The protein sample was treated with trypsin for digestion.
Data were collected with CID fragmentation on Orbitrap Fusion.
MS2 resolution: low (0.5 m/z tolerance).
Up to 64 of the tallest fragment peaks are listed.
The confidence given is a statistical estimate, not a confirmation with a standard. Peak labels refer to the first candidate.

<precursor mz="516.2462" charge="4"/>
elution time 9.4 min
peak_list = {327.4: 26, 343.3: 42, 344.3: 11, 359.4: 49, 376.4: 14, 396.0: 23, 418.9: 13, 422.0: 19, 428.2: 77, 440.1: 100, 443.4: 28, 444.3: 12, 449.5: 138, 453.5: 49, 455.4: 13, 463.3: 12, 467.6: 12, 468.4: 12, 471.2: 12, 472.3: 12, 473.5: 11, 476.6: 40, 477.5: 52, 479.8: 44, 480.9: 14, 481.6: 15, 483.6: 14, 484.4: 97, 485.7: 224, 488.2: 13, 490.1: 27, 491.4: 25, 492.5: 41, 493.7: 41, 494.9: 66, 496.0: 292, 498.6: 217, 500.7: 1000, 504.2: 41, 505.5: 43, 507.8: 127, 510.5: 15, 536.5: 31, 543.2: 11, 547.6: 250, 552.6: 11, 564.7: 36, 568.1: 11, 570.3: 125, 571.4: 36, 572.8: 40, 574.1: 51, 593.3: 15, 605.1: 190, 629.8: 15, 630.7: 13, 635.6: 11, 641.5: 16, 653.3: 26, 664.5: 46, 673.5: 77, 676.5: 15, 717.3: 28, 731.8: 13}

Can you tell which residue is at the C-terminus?
Arginine [R].

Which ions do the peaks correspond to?
500.7 (b3), 547.6 (b8++), 485.7 (y9++), 498.6 (b11+++), 605.1 (b9++), 449.5 (b10+++), 570.3 (y6), 673.5 (b10++), 343.3 (y3), 571.4 (y6 M+1), 443.4 (b2), 717.3 (y7)

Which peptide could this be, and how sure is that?
[TMT6plex]-RGGTM[Oxidation]ETDDHM[Oxidation]GGIPAR
Estimated probability: 90%
Alternatives: none close